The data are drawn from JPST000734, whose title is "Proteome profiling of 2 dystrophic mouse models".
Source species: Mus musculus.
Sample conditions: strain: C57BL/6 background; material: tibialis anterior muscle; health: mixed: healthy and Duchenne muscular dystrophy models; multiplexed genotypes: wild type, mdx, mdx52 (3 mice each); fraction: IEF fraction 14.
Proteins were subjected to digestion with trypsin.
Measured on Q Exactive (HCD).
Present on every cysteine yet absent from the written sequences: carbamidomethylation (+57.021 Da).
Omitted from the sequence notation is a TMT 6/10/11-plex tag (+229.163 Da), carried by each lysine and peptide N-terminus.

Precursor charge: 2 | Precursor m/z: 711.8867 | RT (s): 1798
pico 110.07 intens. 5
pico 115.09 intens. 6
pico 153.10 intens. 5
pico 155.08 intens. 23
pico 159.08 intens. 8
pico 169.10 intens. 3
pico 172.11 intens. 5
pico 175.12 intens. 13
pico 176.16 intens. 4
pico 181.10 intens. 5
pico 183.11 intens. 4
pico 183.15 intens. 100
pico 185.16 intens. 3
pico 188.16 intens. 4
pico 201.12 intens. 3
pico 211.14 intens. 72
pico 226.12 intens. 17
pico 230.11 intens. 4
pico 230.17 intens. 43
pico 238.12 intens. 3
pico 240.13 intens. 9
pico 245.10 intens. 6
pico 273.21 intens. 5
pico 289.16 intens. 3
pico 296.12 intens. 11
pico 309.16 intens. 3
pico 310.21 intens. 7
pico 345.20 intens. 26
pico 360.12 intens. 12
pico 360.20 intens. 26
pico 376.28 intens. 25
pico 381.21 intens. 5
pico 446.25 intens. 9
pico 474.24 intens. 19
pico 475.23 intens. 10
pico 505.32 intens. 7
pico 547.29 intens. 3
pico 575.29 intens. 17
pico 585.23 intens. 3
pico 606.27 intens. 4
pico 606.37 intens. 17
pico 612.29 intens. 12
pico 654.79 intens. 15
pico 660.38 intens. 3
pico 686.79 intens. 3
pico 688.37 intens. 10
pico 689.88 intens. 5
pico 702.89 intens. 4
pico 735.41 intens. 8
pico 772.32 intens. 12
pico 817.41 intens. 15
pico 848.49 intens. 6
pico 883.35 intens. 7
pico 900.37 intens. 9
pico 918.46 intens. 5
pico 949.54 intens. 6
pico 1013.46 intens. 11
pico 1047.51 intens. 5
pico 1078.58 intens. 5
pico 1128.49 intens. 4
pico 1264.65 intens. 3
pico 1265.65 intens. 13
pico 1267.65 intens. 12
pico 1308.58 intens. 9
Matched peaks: y1 376.28 | y2 505.32 | y3 606.37 | y4 735.41 | y5 848.49 | y6 949.54 | y7 1078.58 | b1 345.20 | b2 474.24 | b3 575.29 | b4 688.37 | b5 817.41 | b6 918.46 | b7 1047.51 | a2 446.25 | a3 547.29 | a4 660.38 | parent-H2O++ 702.89 | cleaved tag 230.17
Suggested sequence: DETLETEK
Confidence: 0.90
Modifications: only the fixed ones
Molecular formula: C55[13C]8H105N11[15N]2O23
Calculated monoisotopic mass: 1421.7655 Da
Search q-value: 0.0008
Protein match: Alpha-centractin (Actr1a, P61164)
Organism: Mus musculus